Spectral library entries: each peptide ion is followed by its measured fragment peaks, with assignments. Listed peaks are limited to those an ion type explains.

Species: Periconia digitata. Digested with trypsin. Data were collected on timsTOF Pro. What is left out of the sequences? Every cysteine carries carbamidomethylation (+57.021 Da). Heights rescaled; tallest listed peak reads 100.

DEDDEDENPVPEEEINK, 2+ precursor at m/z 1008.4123
[475.1300,1] = b4
[503.2790,1] = y4
[604.1720,1] = b5
[719.1980,2] = b6
[830.2300,1] = b7-H2O
[848.2350,4] = b7
[858.4160,30] = y7
[934.2810,1] = a8
[945.2680,2] = b8-NH3
[962.2810,9] = b8
[1054.5330,9] = y9
[1158.4010,17] = b10
[1168.5811,1] = y10
[1771.7159,2] = y15
[2015.8140,100] = p
Match probability: 0.99

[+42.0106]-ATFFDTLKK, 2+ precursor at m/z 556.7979
[267.1450,2] = int(FF-CO)
[295.1400,2] = int(FF)
[344.1560,5] = b3-H2O
[362.1680,3] = b3
[364.1460,4] = int(FDT)
[474.7420,1] = b8-H2O++
[477.2330,5] = int(FDTL)
[489.3330,11] = y4
[604.3610,28] = y5
[707.3040,9] = b6-H2O
[725.3120,4] = b6
[751.4300,100] = y6
[898.4960,64] = y7
[999.5420,53] = y8
[1112.5890,62] = p
Match probability: 0.99

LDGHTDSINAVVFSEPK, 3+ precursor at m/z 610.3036
[460.2390,7] = y4
[477.2120,16] = b9++
[562.2690,8] = b11++
[604.3040,3] = p-H2O+++
[607.3050,52] = y5
[639.2620,4] = b6
[706.3710,100] = y6
[708.2970,8] = b7-H2O
[726.2990,21] = b7
[805.4400,19] = y7
[821.3730,22] = b8-H2O
[876.4760,11] = y8
[953.4190,12] = b9
[990.5200,25] = y9
[1007.4350,6] = b10-NH3
[1024.4700,37] = b10
[1106.5031,9] = b11-NH3
[1123.5291,4] = b11
Match probability: 0.99